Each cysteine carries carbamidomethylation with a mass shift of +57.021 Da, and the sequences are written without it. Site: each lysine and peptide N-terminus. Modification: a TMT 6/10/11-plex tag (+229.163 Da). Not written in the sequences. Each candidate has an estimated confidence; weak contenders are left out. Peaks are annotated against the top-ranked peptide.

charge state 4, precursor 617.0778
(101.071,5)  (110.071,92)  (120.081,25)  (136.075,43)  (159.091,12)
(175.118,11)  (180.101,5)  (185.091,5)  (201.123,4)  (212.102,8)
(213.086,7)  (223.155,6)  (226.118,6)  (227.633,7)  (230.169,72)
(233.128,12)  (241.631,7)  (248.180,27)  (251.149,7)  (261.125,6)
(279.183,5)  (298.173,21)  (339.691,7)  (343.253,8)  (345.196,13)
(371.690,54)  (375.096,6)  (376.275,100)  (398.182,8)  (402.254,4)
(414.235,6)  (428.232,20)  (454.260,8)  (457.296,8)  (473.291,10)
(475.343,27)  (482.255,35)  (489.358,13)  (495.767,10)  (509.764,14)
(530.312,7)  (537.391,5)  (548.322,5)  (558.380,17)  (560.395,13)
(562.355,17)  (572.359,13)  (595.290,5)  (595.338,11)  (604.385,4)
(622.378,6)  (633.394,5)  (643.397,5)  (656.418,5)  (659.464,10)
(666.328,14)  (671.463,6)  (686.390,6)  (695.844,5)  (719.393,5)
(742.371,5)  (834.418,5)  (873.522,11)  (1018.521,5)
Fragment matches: 376.28 [y1+] | 475.34 [y2+] | 622.38 [y3+] | 345.20 [b1+] | 482.26 [b2+] | 241.63 [b2++] | 595.34 [b3+] | 298.17 [b3++] | 742.37 [b4+] | 371.69 [b4++] | 428.23 [b5++] | 1018.52 [b6+] | 509.76 [b6++] | 558.38 [y3-CH4SO+] | 671.46 [y4-CH4SO+] | 873.52 [y6-CH4SO+] | 454.26 [a2+] | 201.12 [int(LS)] | 223.16 [int(HL-CO)] | 251.15 [int(HL)] | 261.13 [int(LM[Oxidation])] | 398.18 [int(HLM[Oxidation])] | 110.07 [immonium H] | 136.08 [immonium Y] | 230.17 [tag ion]
Peptide candidates:
- DHLM[Oxidation]LYPYHLSDIM[Oxidation]VK: 0.99
Modifications: oxidation on M4 and oxidation on M14
Elemental formula: C107[13C]8H179N23[15N]2O30S2
Precursor mass error: -3.2 ppm
Intensity explained: 64%
Cleavages seen: 9 of 15
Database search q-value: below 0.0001
Protein: Protein FAM91A1 (Fam91a1, Q3UVG3)
Precursor neutral mass: 2464.282 Da
Order taken from the database: P7-I13

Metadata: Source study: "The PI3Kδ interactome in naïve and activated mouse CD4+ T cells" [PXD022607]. The biological source of the sample is Mus musculus. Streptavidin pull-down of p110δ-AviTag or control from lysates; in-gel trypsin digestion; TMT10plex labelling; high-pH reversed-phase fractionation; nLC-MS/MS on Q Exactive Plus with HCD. Experimental condition: material: CD4+ T cell blasts; extract: streptavidin affinity purification; mixed: p110δ-AviTag vs control pull-down, unstimulated vs TCR-stimulated. The digesting enzyme was trypsin. Spectra were acquired by HCD fragmentation; the instrument was Q Exactive Plus.